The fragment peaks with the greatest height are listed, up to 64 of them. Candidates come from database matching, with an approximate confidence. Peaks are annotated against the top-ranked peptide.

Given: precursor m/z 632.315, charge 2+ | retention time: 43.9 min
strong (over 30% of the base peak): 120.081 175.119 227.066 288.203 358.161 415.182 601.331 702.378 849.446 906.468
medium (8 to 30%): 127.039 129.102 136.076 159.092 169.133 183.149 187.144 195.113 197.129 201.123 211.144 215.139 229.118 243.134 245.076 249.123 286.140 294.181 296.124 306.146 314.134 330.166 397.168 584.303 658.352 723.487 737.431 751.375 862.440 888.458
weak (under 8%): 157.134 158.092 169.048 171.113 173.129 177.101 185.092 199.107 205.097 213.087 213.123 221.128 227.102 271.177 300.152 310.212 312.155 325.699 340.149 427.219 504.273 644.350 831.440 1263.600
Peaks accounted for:
  120.081 Imm-F
  158.092 y1-NH3+
  171.113 internal LG
  175.119 y1+
  177.101 internal GF-CO
  185.092 internal PS
  199.107 internal TP
  201.123 internal DL-CO
  205.097 internal GF
  215.139 internal EI-CO
  221.128 internal FT-CO
  227.066 b2-H2O+
  229.118 internal DL
  243.134 internal EI
  245.076 b2+
  249.123 internal FT
  271.177 y2-NH3+
  286.140 internal DLG
  288.203 y2+
  296.124 internal PSE-H2O
  306.146 internal GFT
  314.134 internal PSE
  330.166 a3+
  340.149 b3-H2O+
  358.161 b3+
  397.168 b4-H2O+
  415.182 b4+
  427.219 internal PSEI
  504.273 y4+
  584.303 y5-NH3+
  601.331 y5+
  702.378 y6+
  831.440 y7-H2O+
  849.446 y7+
  888.458 y8-H2O+
  906.468 y8+
Peptide: (+42.01)-SDLGFTPSEIR - confident
Mods: acetylation on the N-terminus | Molecular formula: C55H86N14O20 | Backbone bonds with an ion: 8 of 10 | Measured neutral mass: 1262.615 Da

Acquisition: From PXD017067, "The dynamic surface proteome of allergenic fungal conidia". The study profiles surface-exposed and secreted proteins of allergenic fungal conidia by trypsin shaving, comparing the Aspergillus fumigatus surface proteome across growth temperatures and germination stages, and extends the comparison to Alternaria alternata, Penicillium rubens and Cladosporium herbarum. Experimental condition: organism: Alternaria alternata; material: resting conidia. Proteolysis was carried out with trypsin. The measurements were made on Q Exactive.